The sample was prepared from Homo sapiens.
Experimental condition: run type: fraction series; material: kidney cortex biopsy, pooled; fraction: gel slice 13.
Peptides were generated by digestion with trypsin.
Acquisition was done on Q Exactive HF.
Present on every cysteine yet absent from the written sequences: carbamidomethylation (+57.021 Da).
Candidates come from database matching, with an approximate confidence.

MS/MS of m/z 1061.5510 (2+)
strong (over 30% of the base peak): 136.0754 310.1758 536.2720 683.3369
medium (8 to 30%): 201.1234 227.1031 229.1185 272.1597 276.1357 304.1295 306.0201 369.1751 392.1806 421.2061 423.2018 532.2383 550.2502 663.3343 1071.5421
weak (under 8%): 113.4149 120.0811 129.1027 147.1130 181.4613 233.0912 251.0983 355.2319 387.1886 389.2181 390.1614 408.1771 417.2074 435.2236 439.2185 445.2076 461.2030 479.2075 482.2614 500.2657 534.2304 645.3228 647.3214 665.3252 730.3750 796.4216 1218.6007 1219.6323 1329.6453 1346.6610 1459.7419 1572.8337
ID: DLYSALIQFFQIFPEYK 0.99
Formula: C105H148N20O27
Calculated mass: 2121.0823 Da
Precursor mass error: +2.4 ppm
Explained intensity: 82%
Taxon: Homo sapiens
Stretches of unproven order: D1-L2, F10-Q11
Matched peaks:
536.27 → y(4)
136.08 → immonium Y
310.18 → y(2)
683.34 → y(5)
532.24 → b(5)-18
229.12 → b(2)
201.12 → a(2)
550.25 → b(5)
227.10 → PE internal
423.20 → QFF internal
663.33 → b(6)
392.18 → b(3)
276.14 → QF internal
1071.54 → y(8)
272.16 → SAL internal
421.21 → y(3)-18
1218.60 → y(9)
796.42 → y(6)
461.20 → b(4)-18
147.11 → y(1)
389.22 → IQF internal
665.33 → y(5)-18
1346.66 → y(10)
645.32 → b(6)-18
355.23 → LIQ internal
1572.83 → y(12)
439.22 → y(3)
120.08 → immonium F
1329.65 → y(10)-17
1459.74 → y(11)
730.38 → y(11)(2+)
129.10 → y(1)-18
435.22 → LYSA internal
479.21 → b(4)